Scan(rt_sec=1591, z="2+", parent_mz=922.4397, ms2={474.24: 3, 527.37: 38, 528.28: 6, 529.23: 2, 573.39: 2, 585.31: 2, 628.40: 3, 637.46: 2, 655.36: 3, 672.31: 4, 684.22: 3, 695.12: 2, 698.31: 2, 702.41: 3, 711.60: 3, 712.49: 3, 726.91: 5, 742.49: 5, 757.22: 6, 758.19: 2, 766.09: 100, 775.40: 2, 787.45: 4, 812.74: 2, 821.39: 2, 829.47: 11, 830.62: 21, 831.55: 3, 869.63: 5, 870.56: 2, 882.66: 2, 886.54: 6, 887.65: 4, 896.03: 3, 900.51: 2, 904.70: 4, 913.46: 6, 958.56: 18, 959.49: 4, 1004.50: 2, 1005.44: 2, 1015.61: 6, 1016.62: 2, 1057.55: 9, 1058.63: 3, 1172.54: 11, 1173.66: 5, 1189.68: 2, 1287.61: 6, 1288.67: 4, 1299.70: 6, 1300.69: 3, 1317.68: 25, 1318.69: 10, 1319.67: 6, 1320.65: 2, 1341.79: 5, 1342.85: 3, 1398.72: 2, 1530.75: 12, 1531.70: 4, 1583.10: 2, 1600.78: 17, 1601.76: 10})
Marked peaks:
- y5, 527.37
- y5 isotope, 528.28
- y6-H2O, 637.46
- b6, 672.31
- y7, 742.49
- y14²⁺, 766.09
- b7, 787.45
- y8, 829.47
- y15²⁺, 830.62
- b8, 886.54
- b8 isotope, 887.65
- prec-H2O²⁺, 913.46
- y9, 958.56
- y9 isotope, 959.49
- b9, 1015.61
- b9 isotope, 1016.62
- y10, 1057.55
- y10 isotope, 1058.63
- y11 or b11-NH3, 1172.54
- b11, 1189.68
- b12-H2O, 1299.70
- b12, 1317.68
- b12 isotope, 1318.69
- y14, 1530.75
- y14 isotope, 1531.70
- b15, 1600.78
- b15 isotope, 1601.76
What it could be: {"LAEPNFDVESSQPGEPK": "confident, 99%"}
Modified residues: none
Molecular formula: C80H122N20O30
Theoretical neutral mass: 1842.8636 Da
Species: Eubacterium limosum
Measured neutral mass: 1842.865 Da
Residues the ladder does not order: L1-A2, P4-F6, P13-E15, P16-K17

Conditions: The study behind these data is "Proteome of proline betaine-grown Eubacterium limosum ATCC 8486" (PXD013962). Origin (species): Eubacterium limosum. The study asks which enzymes let the human gut acetogen Eubacterium limosum demethylate proline betaine to N-methyl proline. Cells grown on defined medium with proline betaine were profiled by proteomics, and the proteomes were compared with lactate-grown cells to find the proline betaine:tetrahydrofolate methyltransferase system. Experimental condition: strain: ATCC 8486; material: cells; medium: defined medium with 50 mM proline betaine; treatment: growth substrate proline betaine. The proteins underwent trypsin digestion. The spectra were recorded on Orbitrap Fusion. Low-resolution MS/MS; allow 0.5 m/z on fragment masses.